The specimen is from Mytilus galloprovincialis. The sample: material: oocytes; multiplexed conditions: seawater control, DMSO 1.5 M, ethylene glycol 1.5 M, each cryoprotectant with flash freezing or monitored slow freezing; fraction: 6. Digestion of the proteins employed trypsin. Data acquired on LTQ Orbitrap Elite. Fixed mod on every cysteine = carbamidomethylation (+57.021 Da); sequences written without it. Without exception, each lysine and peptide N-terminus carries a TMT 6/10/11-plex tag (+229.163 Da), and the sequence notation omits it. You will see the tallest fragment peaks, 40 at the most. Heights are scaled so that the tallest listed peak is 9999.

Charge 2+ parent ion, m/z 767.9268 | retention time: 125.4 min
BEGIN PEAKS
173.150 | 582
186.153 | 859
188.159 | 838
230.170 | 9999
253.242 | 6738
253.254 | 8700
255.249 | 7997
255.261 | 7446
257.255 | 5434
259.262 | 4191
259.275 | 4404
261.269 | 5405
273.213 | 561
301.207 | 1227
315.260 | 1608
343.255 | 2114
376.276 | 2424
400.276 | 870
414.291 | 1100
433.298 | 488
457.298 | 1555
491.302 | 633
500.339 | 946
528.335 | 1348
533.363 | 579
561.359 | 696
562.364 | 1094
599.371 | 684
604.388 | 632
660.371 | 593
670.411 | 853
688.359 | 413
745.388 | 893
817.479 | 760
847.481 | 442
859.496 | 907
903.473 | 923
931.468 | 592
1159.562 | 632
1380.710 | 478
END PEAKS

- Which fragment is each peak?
  376.28 (y1) | 491.30 (y2) | 604.39 (y3) | 847.48 (y5) | 343.26 (b1) | 457.30 (b2) | 528.34 (b3) | 688.36 (b4) | 745.39 (b5) | 931.47 (b6) | 315.26 (a1) | 500.34 (a3) | 660.37 (a4) | 903.47 (a6) | 230.17 (intact tag)

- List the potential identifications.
  #1 LNACGWIDK [confident]

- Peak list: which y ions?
  y1, y2, y3 and y5.

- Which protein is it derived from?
  Metaxin (MGAL_10B055998, A0A8B6CH98), residues 170 to 178; the same sequence is also encoded elsewhere (other genes: 1).

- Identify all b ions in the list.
  b1, b2, b3, b4, b5 and b6.